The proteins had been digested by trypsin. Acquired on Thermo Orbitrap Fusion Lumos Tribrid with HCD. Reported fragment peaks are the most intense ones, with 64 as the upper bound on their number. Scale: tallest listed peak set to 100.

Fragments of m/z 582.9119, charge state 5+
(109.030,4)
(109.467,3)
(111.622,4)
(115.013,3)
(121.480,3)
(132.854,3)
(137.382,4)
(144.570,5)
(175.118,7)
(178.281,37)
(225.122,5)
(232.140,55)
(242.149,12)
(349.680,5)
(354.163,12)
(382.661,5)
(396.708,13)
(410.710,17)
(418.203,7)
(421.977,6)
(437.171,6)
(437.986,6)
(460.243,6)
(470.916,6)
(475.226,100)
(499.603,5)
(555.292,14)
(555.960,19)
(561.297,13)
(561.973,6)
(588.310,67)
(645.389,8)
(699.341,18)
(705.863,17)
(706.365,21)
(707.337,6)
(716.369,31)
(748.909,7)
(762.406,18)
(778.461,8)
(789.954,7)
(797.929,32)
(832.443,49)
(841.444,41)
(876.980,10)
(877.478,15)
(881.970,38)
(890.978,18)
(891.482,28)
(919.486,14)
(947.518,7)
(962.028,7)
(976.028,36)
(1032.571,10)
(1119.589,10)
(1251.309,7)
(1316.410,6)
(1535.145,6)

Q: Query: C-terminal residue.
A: Arginine (R).

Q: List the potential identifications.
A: SRPHDNIVISPHGIASVLGMLQLGADGR - 0.99

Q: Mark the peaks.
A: 175.118 (y1); 232.140 (y2); 418.203 (y4); 475.226 (y5); 588.310 (y6); 716.369 (y7); 354.163 (b6^2+); 410.710 (b7^2+); 919.486 (b8); 460.243 (b8^2+); 1032.571 (b9); 1119.589 (b10); 705.863 (b13^2+); 470.916 (b13^3+); 762.406 (b14^2+); 797.929 (b15^2+); 841.444 (b16^2+); 561.297 (b16^3+); 890.978 (b17^2+); 947.518 (b18^2+); 976.028 (b19^2+); 699.341 (y7-NH3); 349.680 (y7-H2O^2+); 832.443 (b16-H2O^2+); 881.970 (b17-H2O^2+); 891.482 (a8); 242.149 (internal LQ); 706.365 (b13^2+ isotope)